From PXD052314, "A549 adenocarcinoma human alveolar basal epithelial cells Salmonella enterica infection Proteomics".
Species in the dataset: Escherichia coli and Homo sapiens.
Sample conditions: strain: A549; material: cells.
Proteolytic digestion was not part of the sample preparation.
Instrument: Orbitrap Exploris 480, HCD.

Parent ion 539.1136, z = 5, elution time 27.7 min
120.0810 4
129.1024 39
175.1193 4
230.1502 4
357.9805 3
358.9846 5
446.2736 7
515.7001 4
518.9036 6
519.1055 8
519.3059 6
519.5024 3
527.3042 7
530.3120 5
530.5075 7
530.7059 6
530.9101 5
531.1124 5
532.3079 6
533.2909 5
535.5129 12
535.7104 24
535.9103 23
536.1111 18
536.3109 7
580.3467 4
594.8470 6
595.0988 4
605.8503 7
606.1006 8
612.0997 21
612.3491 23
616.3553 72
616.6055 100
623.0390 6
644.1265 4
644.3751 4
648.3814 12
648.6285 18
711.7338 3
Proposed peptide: TKSGRSAHQVARYRPRAPIIAVTR - 90%
Molecular formula: C116H199N43O31
Calculated monoisotopic mass: 2690.5317 Da
Bonds covered: 7 of 23
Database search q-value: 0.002
From protein: Pyruvate kinase PKM (PKM, P14618)
Order taken from the database: S3-R5, S6-H8, Q9-I19, A21-T23
Identified fragments: 175.1193 y1, 230.1502 b2, 446.2736 y4, 518.9036 y23^5+, 519.1055 y23^5+ isotope, 519.3059 y23^5+ 2nd isotope, 519.5024 y23^5+ 3rd isotope, 530.3120 b5, 535.5129 p-H2O^5+, 535.7104 p-NH3^5+, 535.9103 p-NH3^5+ isotope, 536.1111 p-NH3^5+ 2nd isotope, 536.3109 p-NH3^5+ 3rd isotope, 623.0390 y16^3+, 711.7338 b19^3+